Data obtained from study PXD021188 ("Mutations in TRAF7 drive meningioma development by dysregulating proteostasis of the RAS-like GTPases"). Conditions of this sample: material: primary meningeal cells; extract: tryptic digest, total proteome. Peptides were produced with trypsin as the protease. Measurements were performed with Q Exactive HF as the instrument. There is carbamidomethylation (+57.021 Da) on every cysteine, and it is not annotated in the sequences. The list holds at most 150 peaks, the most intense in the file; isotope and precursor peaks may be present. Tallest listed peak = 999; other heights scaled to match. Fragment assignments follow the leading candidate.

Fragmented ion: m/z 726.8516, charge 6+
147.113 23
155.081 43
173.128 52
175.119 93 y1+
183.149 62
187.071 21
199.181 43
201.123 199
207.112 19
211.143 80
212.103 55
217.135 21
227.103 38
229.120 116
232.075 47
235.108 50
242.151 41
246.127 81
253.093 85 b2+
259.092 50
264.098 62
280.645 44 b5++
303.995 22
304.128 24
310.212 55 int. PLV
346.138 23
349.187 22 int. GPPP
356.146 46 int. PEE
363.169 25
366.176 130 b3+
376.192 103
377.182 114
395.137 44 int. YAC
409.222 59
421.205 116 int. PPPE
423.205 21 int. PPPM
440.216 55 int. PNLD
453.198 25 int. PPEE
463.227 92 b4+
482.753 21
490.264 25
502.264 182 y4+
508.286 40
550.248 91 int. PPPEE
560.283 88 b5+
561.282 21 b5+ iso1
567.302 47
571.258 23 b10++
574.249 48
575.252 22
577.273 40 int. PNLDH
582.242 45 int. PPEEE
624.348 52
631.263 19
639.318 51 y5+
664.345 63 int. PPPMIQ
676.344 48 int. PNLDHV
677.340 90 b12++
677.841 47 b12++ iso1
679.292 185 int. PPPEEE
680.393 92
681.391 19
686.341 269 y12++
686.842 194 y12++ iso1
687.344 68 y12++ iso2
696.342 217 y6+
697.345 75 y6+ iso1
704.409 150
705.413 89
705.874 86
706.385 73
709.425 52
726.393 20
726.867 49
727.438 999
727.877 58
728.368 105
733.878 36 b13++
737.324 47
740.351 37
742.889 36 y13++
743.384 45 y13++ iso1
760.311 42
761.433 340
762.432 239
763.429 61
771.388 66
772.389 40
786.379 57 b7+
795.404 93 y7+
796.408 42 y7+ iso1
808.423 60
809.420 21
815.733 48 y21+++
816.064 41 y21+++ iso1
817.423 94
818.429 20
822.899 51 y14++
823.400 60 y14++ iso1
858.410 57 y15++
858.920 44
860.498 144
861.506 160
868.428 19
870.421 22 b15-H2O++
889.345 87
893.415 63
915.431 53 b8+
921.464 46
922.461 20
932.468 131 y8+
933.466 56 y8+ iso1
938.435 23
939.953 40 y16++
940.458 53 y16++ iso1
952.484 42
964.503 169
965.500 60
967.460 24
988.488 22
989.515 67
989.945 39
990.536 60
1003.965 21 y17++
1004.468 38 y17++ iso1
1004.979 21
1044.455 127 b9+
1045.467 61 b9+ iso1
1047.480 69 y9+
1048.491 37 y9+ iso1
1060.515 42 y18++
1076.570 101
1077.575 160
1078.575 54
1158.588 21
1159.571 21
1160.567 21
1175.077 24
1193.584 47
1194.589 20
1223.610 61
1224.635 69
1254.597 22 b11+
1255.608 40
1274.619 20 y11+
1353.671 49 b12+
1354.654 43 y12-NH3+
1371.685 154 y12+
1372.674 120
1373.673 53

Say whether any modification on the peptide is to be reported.
No, there is none to report.

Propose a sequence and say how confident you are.
1. DHLPPPEEEPLVLMCGPPPMIQYACLPNLDHVGHPTER (prob. 99%)

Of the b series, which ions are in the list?
b2, b3, b4, b5, b7, b8, b9, b10, b11, b12 and b13.